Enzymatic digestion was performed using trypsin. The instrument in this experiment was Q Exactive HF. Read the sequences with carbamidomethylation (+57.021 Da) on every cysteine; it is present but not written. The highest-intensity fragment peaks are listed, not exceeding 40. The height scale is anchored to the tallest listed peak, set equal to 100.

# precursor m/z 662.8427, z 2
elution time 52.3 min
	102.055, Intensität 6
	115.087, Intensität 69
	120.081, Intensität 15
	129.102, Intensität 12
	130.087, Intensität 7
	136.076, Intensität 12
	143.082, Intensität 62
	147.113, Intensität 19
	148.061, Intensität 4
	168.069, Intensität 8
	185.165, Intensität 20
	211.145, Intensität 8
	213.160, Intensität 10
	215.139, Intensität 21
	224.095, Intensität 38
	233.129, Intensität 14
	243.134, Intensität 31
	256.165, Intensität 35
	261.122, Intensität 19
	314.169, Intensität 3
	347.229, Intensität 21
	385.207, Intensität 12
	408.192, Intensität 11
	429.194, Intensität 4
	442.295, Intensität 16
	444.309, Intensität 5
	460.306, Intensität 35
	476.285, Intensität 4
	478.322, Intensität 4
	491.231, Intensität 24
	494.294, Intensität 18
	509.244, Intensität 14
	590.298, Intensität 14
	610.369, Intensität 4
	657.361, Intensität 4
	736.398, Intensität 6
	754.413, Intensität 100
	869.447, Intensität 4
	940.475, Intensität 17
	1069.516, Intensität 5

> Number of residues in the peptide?
A total of 11 residues.

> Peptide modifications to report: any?
Yes, namely carbamylation on the N-terminus.

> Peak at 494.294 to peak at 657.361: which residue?
The interval measures 163.067 and matches tyrosine (Y), residue mass 163.063.

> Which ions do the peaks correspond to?
102.055 E immonium, 115.087 a1, 120.081 F immonium, 129.102 y1-H2O, 130.087 y1-NH3, 136.076 Y immonium, 143.082 b1, 147.113 y1, 215.139 LE-CO internal, 233.129 PY-CO internal, 243.134 LE internal, 256.165 b2, 261.122 PY internal, 314.169 LEA internal, 347.229 y3, 385.207 b3, 408.192 PYF internal, 476.285 y4-H2O, 494.294 y4, 657.361 y5, 736.398 y6-H2O, 754.413 y6, 869.447 y7, 940.475 y8, 1069.516 y9

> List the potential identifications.
(carb)-VLEADPYFTVK, probability 90%

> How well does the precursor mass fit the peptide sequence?
Using the theoretical m/z of 662.8428, one obtains an error of -0.2 ppm.

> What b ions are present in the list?
b1, b2 and b3.